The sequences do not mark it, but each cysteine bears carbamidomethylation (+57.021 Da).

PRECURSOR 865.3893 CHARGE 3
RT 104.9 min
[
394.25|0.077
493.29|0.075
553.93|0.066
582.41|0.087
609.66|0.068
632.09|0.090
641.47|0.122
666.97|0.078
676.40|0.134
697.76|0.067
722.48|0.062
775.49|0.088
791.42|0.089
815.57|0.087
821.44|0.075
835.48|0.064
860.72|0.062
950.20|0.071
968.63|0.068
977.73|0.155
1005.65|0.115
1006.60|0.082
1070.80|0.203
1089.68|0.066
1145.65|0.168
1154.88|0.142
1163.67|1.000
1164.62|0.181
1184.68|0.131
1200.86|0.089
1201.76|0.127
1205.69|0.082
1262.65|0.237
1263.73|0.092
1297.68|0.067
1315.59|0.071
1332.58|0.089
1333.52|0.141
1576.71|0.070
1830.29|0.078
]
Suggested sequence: LLNNWDVCADMVGTFT(-h2o)DTEDPAK (prob. 10%) or LLNNWDVCADMVGTFTDTED(-h2o)PAK (prob. 10%) or LLNNWDVCADMVGT(-h2o)FTDTEDPAK (prob. 5%) or LLNNWDVCADMVGTFTD(-h2o)TEDPAK (prob. 5%)
These differ only in where the modification sits.
Neutral mass: 2593.146 Da
Fragment matches (top candidate):
y7	775.49
y9	1005.65
y10++	553.93
y11	1163.67
y11++	582.41
y12	1262.65
y12++	632.09
y13++	697.76
y18++	977.73
y19++	1070.80
b5	641.47
b10	1201.76
b11	1332.58
b11++	666.97
y10-NH3	1089.68
y11-H2O	1145.65
b11-NH3	1315.59
y21++ or b10-NH3	1184.68
y9 M+1	1006.60
y11 M+1	1164.62
y12 M+1	1263.73

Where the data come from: The sample derives from Homo sapiens. Sample details: material: blood plasma, immunodepleted of 14 abundant proteins. Cleavage enzyme: trypsin. Instrument used: LTQ Orbitrap Elite. Fragmentation used: CID. Low-resolution MS/MS; allow 0.5 m/z on fragment masses.